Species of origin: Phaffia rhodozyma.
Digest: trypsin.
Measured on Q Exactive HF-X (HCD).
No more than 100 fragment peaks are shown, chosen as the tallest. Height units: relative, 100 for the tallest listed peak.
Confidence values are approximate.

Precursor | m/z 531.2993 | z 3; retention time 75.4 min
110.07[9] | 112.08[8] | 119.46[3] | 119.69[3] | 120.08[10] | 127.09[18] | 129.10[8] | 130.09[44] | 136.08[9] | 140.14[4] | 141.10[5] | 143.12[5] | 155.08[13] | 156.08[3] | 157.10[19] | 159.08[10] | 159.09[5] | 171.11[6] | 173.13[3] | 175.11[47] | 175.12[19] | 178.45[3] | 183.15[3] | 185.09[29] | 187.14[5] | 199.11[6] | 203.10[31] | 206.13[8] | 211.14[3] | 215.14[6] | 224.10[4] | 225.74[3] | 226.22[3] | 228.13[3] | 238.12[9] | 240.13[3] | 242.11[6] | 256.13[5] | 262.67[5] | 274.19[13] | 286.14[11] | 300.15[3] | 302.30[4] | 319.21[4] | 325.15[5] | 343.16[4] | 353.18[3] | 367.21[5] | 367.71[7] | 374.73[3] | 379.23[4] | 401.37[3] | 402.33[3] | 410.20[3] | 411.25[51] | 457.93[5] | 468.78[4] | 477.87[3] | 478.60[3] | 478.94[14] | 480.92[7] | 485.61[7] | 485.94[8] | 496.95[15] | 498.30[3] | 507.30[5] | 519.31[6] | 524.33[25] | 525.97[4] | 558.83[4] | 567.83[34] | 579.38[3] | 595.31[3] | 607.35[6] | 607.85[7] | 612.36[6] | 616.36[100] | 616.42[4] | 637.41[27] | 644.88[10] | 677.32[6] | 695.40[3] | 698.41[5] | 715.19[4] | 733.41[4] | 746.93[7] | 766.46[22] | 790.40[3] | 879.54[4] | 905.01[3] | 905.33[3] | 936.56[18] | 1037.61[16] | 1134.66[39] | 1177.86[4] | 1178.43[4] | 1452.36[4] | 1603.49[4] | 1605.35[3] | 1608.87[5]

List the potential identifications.
TTTGPPTGLELIHVR [99%]

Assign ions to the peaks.
110.07 imm H | 127.09 int. GP-CO | 143.12 int. GL-CO | 155.08 int. GP | 159.08 int. TG | 171.11 int. GL | 175.11 a2 | 175.12 y1 | 185.09 b2-H2O | 199.11 int. PT | 203.10 b2 | 206.13 y3++ | 238.12 int. TGP-H2O | 256.13 int. TGP | 262.67 y4++ | 274.19 y2 | 286.14 b3-H2O | 300.15 int. GLE | 319.21 y5++ | 343.16 b4-H2O | 353.18 int. TGPP | 374.73 y6-H2O++ | 411.25 y3 | 468.78 y8++ | 519.31 y9++ | 524.33 y4 | 558.83 y10-H2O++ | 567.83 y10++ | 595.31 int. PPTGLE | 607.35 y11-H2O++ | 607.85 y11-NH3++ | 616.36 y11++ | 637.41 y5 | 644.88 y12++ | 695.40 y13++ | 766.46 y6 | 879.54 y7 | 936.56 y8 | 1037.61 y9 | 1134.66 y10

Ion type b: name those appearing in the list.
b2.